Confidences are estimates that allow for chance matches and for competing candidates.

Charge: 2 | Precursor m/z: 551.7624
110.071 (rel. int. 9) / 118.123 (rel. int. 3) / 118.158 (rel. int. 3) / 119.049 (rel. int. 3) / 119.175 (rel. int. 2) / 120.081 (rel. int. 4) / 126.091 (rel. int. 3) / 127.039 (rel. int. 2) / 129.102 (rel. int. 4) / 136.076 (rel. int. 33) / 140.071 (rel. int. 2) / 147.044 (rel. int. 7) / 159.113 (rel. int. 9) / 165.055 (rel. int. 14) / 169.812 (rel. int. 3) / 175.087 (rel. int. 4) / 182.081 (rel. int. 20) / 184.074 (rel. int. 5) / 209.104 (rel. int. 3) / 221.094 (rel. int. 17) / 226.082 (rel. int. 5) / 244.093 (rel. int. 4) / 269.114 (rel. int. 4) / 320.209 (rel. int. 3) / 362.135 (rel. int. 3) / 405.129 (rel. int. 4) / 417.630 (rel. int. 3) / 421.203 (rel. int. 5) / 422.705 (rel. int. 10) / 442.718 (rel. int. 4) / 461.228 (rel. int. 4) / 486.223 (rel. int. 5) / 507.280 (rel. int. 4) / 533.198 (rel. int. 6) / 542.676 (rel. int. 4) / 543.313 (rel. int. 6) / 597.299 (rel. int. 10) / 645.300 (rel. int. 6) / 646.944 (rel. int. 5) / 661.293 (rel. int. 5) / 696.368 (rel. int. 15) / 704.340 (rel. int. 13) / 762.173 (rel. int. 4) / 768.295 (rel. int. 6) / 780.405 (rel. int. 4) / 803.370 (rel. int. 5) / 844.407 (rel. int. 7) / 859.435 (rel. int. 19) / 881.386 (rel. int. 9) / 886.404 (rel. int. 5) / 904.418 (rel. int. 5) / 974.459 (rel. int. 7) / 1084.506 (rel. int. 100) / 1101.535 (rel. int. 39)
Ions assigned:
ion	m/z
y1 +Y	182.081
y5	597.299
y6 +V	696.368
y7 +Y	859.435
y8 +D	974.459
b2 +QD	244.093
b8²⁺	461.228
b2-H2O	226.082
b5-NH3	645.300
b7-NH3	803.370
b8-NH3	904.418
immonium Y	136.076
Plausible peptides:
* QDYVRTGTY (99%)
Mods: none
Error: +1.1 ppm
Matched intensity: 27%
Cleavages seen: 5 of 8

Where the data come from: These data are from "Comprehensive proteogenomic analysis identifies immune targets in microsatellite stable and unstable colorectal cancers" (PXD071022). The biological material was derived from Homo sapiens. Experimental condition: material: primary tumor tissue (rectum); clinical group: rectum adenocarcinoma; extract: HLA class I peptides (W6/32 immunoprecipitation). Enzyme: none (no digestion step). The data come from Orbitrap Ascend.